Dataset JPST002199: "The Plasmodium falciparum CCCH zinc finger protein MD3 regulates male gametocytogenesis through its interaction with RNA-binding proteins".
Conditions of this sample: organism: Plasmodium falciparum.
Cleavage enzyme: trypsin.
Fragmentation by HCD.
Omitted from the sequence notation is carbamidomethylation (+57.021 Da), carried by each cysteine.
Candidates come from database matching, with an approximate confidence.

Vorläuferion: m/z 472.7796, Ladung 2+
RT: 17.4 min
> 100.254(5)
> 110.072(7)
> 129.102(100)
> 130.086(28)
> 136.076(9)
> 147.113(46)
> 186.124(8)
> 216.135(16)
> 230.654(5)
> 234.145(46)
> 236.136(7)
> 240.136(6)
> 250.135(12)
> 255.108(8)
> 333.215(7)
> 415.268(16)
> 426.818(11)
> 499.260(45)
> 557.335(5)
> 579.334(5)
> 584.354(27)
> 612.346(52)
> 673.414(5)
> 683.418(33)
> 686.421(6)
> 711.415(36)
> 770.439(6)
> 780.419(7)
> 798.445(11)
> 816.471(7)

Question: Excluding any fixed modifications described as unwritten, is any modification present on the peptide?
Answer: None.

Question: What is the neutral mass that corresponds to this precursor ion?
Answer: 943.545 Da [(m/z − 1.00728) × 2].

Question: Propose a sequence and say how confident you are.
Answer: DRVQLVSK
Certainty: near certain

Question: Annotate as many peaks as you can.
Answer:
- 129.102: y1-H2O
- 130.086: y1-NH3
- 147.113: y1
- 216.135: y2-H2O
- 234.145: y2
- 250.135: b4++
- 255.108: b2-NH3
- 333.215: y3
- 415.268: y7++
- 499.260: b4
- 557.335: y5-NH3
- 584.354: a5
- 612.346: b5
- 683.418: a6
- 711.415: b6
- 798.445: b7